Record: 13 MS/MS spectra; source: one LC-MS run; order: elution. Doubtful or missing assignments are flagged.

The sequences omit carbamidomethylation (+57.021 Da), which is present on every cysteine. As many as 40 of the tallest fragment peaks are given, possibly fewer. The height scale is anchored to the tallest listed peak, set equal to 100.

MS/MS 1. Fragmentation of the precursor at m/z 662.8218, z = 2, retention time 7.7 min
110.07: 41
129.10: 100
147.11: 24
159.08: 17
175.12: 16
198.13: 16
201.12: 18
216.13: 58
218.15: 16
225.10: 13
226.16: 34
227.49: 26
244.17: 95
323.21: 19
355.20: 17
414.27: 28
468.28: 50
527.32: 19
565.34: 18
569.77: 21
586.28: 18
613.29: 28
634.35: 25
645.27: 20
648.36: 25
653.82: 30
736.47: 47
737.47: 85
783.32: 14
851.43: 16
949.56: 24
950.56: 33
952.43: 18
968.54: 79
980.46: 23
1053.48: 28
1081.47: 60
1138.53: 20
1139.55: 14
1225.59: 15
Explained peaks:
147.11: y1 +K
244.17: y2 +P
851.43: y8
980.46: y9 +E
1138.53: y11 +SA
569.77: y11²⁺
1225.59: y12 +S
613.29: y12²⁺
1081.47: b11
129.10: y1-H2O
1053.48: a11
653.82: prec-H2O²⁺
Hits:
#1 VSSAEGAAKEEPK, carrying a sodium ion in place of a proton (+21.982 Da) at an undetermined site (90%)

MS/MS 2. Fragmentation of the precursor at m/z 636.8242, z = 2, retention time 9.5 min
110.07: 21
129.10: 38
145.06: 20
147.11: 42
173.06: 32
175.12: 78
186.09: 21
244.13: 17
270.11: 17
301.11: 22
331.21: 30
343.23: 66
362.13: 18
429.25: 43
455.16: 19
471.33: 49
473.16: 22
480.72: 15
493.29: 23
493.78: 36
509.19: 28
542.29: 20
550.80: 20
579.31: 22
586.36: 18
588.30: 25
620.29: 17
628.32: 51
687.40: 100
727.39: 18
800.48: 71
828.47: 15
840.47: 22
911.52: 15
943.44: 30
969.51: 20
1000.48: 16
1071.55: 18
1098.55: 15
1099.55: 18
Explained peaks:
147.11: y1 +K
343.23: y3 +PV
471.33: y4 +K
586.36: y5 +D
687.40: y6 +T
800.48: y7 +I
493.29: y9²⁺ +GQ
550.80: y10²⁺ +N[+0.9840]
579.31: y11²⁺ +G
173.06: b2 +DG
473.16: b5 +N[+0.9840]GQ
129.10: y1-H2O
911.52: y8-NH3
542.29: y10-NH3²⁺
455.16: b5-H2O
145.06: a2
628.32: prec-NH3²⁺
186.09: GQ internal
244.13: DK internal
301.11: N[+0.9840]GQ internal
Hits:
#1 DGN[+0.9840]GQITDKPVK (95%)

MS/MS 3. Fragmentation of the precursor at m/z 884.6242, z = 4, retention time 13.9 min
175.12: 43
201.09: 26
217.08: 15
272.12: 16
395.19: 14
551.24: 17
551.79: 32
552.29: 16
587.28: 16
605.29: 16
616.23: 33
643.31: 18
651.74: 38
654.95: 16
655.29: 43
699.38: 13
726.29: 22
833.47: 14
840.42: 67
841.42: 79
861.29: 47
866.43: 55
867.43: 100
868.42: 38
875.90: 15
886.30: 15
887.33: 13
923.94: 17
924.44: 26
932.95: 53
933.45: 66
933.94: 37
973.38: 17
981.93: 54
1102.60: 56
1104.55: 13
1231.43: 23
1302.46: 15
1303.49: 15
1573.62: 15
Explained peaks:
833.47: y7
551.79: y10²⁺ +PGD
981.93: y18²⁺
654.95: y18³⁺
726.29: b7
973.38: b9 +CS
1231.43: b11 +EE
616.23: b11²⁺
1302.46: b12 +A
651.74: b12²⁺
1573.62: b15 +AEA
932.95: y18-H3PO4²⁺
272.12: EAA internal
395.19: EAPP internal
933.45: y18-H3PO4²⁺ M+1
Hits:
#1 ASEHTEACSEEAAEAPPEASS[+79.9663]PDPGDSKEDVKK (40%)
#2 ASEHTEACSEEAAEAPPEAS[+79.9663]SPDPGDSKEDVKK (20%)
#3 anything else (40%)
The peaks do not settle the modification site.

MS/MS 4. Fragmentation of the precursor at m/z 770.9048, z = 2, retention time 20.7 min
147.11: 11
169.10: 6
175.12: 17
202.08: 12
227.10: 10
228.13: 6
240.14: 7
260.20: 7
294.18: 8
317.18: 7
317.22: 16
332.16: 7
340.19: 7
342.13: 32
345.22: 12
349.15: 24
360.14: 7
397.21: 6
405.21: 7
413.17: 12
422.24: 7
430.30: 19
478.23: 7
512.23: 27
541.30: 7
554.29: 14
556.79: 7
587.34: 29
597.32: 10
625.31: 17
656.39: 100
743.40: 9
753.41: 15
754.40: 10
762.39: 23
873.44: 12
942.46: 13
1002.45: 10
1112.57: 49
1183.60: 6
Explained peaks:
175.12: y1 +R
Hits:
#1 RINQTYQLQYGR as its M+1 isotope (30%)
#2 LRSNSTGARHSTPR as its M+1 isotope (20%)
#3 anything else (50%)

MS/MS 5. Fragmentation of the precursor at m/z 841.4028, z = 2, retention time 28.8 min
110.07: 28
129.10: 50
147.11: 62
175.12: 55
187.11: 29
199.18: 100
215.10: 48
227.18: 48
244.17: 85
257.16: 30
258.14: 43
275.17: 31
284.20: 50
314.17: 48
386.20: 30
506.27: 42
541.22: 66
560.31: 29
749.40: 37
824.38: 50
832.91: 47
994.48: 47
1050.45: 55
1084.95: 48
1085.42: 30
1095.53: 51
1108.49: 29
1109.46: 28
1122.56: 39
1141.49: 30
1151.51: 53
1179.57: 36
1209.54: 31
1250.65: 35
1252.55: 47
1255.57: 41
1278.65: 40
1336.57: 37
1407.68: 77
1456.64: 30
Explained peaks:
147.11: y1 +K
1095.53: y10
1255.57: y11 +C
215.10: b2 +DV
314.17: b3 +V
1336.57: b12
129.10: y1-H2O
187.11: a2
Hits:
#1 DVVICPDASLEDAKK and a sodium ion in place of a proton (+21.982 Da), position not fixed by the fragments (40%)
#2 anything else (60%)

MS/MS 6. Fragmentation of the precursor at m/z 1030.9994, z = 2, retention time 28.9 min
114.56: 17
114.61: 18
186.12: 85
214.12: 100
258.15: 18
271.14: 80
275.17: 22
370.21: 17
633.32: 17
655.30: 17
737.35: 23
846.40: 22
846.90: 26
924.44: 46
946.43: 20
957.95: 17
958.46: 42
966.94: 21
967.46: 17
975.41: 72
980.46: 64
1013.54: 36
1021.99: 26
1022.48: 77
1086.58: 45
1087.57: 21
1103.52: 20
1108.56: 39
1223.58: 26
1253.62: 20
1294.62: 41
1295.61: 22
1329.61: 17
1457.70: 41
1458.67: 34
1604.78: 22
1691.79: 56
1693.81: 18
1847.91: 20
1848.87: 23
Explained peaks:
275.17: y2 +QK
633.32: y5 +TQE
1086.58: y9
1223.58: y10 +D[+21.9819]
1294.62: y11 +A
1457.70: y12 +Y
1604.78: y13 +F
1691.79: y14 +S
846.40: y14²⁺
1847.91: y16 +GV
924.44: y16²⁺
214.12: b2 +NV
271.14: b3 +G
370.21: b4 +V
975.41: b9
1103.52: b10 +K
1329.61: b12 +PE
957.95: b17²⁺
258.15: y2-NH3
186.12: a2
1021.99: prec-H2O²⁺
1022.48: prec-NH3²⁺
846.90: y14²⁺ M+1
Hits:
#1 NVGVSFYADKPEVTQEQK with a sodium ion in place of a proton (+21.982 Da); the site is not settled (90%)

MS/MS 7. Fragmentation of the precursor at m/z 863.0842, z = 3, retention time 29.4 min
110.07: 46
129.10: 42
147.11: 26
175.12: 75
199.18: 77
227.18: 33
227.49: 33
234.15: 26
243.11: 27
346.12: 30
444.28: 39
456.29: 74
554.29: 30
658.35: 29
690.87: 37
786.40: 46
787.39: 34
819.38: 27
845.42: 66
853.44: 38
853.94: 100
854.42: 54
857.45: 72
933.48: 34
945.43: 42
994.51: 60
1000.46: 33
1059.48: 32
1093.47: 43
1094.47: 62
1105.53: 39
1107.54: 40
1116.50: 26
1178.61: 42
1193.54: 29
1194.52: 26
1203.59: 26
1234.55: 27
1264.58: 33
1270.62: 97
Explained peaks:
175.12: y1 +R
658.35: y6
786.40: y7 +Q
857.45: y8 +A
994.51: y9 +H
554.29: y10²⁺ +L
1178.61: y11 +A
1059.48: y19²⁺
1116.50: y20²⁺ +N
227.18: b2 +II
1000.46: y18-NH3²⁺
199.18: a2
110.07: imm. H
Hits:
#1 IIQNTQDNSCSFALHAQGSEPIR as its M+1 isotope (90%)

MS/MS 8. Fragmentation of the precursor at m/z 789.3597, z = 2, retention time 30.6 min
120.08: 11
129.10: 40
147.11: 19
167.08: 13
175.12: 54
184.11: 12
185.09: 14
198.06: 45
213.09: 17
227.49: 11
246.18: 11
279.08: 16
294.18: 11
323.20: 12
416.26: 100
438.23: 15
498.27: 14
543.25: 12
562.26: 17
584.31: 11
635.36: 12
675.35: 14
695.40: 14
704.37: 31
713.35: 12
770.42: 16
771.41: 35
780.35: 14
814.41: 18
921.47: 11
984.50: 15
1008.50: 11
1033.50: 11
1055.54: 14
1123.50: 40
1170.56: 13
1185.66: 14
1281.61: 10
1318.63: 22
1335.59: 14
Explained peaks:
147.11: y1 +K
294.18: y2 +F
713.35: y5 +YQQ
814.41: y6 +T
984.50: y8 +GL
1055.54: y9 +A
1170.56: y10 +D
279.08: b2 +MM[+15.9949]
129.10: y1-H2O
1281.61: y11-NH3
780.35: prec-NH3²⁺
120.08: imm. F
Hits:
#1 MM[+15.9949]QDAGLTYQQFK as its M+1 isotope (50%)
#2 M[+15.9949]MQDAGLTYQQFK as its M+1 isotope (45%)
The peaks do not settle the modification site.

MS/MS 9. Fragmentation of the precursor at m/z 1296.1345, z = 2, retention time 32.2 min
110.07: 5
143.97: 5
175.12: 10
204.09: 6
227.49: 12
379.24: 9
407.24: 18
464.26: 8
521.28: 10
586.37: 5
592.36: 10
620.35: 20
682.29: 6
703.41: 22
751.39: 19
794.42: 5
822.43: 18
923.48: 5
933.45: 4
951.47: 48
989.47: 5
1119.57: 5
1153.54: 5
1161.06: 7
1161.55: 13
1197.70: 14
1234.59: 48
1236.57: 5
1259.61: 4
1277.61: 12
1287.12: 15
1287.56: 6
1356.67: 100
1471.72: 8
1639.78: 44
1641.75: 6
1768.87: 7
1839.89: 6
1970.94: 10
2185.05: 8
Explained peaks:
175.12: y1 +R
703.41: y6
1259.61: y12
1356.67: y13 +P
1471.72: y14 +D
1639.78: y16 +PA
1768.87: y17 +E
1839.89: y18 +A
1970.94: y19 +M
1161.06: y23²⁺
407.24: b4
464.26: b5 +G
521.28: b6 +G
620.35: b7 +V
751.39: b8 +M
822.43: b9 +A
951.47: b10 +E
1119.57: b12 +PA
1234.59: b13 +D
933.45: b10-H2O
379.24: a4
592.36: a7
923.48: a10
1287.12: prec-NH3²⁺
110.07: imm. H
Hits:
#1 VGIHGGVMAEPADPSGPEADSTQIVR as its M+1 isotope (99%)

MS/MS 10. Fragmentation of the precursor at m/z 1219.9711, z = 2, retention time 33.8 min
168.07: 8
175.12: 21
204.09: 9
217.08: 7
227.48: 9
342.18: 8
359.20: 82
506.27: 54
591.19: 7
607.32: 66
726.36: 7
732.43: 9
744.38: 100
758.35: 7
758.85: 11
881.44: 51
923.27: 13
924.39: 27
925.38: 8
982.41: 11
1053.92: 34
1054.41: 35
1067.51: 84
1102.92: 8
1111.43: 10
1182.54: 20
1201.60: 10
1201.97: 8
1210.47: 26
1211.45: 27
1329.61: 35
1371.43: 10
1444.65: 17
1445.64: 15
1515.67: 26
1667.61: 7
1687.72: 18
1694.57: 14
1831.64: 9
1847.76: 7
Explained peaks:
175.12: y1 +R
359.20: y3 +PS
506.27: y4 +F
607.32: y5 +T
744.38: y6 +H
881.44: y7 +H
1067.51: y8 +W
1182.54: y9 +D
1329.61: y10 +F
1444.65: y11 +D
1515.67: y12 +A
758.35: y12²⁺
1687.72: y14 +GD
1847.76: y15 +C
924.39: y15²⁺
1053.92: y18²⁺ +GSD
1111.43: y19²⁺ +D
217.08: b2 +SE
591.19: b6
923.27: b9 +CGD
1371.43: b13
1694.57: b15 +WH
1831.64: b16 +H
342.18: y3-NH3
726.36: y6-H2O
1102.92: y19-NH3²⁺
1210.47: prec-H2O²⁺
Hits:
#1 SEDGSDCGDADFDWHHTFPSR as its M+1 isotope (99%)

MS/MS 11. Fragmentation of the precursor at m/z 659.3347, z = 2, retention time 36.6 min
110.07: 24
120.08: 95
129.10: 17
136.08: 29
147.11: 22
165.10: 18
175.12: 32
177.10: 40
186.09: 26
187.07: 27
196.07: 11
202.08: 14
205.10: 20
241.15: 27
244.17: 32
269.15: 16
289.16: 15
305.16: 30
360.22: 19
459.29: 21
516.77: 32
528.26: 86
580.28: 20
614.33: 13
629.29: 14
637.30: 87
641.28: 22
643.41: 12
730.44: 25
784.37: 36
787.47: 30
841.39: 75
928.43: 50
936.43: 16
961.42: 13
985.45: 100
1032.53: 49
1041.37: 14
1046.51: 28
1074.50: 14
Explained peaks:
147.11: y1 +K
244.17: y2 +P
1032.53: y9
516.77: y9²⁺
187.07: b2 +GE
961.42: b9
1074.50: b10 +L
129.10: y1-H2O
1046.51: a10
Hits:
#1 GEVPEVDVNLPK plus a sodium ion in place of a proton (+21.982 Da), site not determined (40%)
#2 anything else (60%)

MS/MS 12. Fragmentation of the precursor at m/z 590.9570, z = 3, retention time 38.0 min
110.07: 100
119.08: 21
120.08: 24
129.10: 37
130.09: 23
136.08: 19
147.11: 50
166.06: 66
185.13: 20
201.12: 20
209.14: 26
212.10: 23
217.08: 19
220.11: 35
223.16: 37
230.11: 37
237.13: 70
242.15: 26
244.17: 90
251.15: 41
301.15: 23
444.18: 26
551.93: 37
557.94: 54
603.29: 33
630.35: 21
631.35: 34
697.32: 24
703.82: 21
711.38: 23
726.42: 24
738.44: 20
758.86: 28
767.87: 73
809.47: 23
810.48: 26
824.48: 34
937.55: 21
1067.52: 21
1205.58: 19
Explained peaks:
147.11: y1 +K
1205.58: y11
603.29: y11²⁺
767.87: y14²⁺ +SEL
557.94: y15³⁺ +H
237.13: b2 +VH
444.18: b8²⁺
129.10: y1-H2O
130.09: y1-NH3
758.86: y14-H2O²⁺
209.14: a2
110.07: imm. H
Hits:
#1 VHSELPGEVPLELGEK with a calcium ion in place of two protons (+37.947 Da); the site is not settled (40%)
#2 anything else (60%)

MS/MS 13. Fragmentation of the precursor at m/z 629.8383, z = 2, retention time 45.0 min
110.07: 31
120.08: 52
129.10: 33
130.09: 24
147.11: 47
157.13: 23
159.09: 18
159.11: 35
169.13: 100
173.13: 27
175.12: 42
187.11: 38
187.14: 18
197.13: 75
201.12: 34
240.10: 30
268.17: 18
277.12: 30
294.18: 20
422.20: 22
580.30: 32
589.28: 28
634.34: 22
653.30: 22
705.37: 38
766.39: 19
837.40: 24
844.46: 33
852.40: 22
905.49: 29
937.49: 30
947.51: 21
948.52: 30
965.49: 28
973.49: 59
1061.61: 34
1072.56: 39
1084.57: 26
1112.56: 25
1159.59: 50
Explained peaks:
147.11: y1 +K
294.18: y2 +F
973.49: y8
1072.56: y9 +V
1159.59: y10 +S
580.30: y10²⁺
187.11: b2 +VS
852.40: b8
965.49: b9 +L
1112.56: b10 +F
129.10: y1-H2O
130.09: y1-NH3
268.17: b3-H2O
159.11: a2
937.49: a9
1084.57: a10
120.08: imm. F
Hits:
#1 VSVELTNSLFK with a sodium ion in place of a proton (+21.982 Da); the site is not settled (90%)

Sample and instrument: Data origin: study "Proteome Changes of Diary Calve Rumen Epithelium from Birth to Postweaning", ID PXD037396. The specimen is from Bos taurus. Protease used: trypsin. The fragmentation method was HCD, and the measurements were made on Q Exactive HF.